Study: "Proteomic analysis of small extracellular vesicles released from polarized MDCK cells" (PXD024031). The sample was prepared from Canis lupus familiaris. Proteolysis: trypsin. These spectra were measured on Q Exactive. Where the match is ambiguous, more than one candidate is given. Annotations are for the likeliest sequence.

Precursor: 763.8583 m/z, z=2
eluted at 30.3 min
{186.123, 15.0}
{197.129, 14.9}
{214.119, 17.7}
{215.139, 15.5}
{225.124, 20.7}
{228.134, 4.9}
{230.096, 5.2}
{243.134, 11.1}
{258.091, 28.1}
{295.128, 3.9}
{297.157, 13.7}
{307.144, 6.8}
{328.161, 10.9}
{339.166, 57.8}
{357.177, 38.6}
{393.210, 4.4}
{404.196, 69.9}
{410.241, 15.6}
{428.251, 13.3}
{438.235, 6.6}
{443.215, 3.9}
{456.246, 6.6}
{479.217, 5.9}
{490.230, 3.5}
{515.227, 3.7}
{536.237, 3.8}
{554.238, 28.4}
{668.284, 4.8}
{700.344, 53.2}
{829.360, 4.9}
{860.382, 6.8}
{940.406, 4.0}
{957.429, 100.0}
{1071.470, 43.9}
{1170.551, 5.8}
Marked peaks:
ion	m/z
y2	307.144
y3	404.196
y6	700.344
y7	860.382
y8	957.429
y8(2+)	479.217
y9	1071.470
y9(2+)	536.237
b2	243.134
b3	357.177
b4	456.246
y4-NH3	515.227
y8-NH3	940.406
b2-H2O	225.124
b3-H2O	339.166
b4-H2O	438.235
a2	215.139
a4	428.251
int(NV-CO)	186.123
int(NV)	214.119
int(LN)	228.134
int(PC(cam)-CO)	230.096
int(PC(cam))	258.091
int(PAQ)	297.157
int(NVN)	328.161
int(PC(cam)PAQ)	554.238
Candidates:
1. ELNVNPC(cam)PAQPC(cam)K	firm, 99%
Chemical formula: C63H103N19O21S2; Calculated monoisotopic mass: 1525.7017 Da; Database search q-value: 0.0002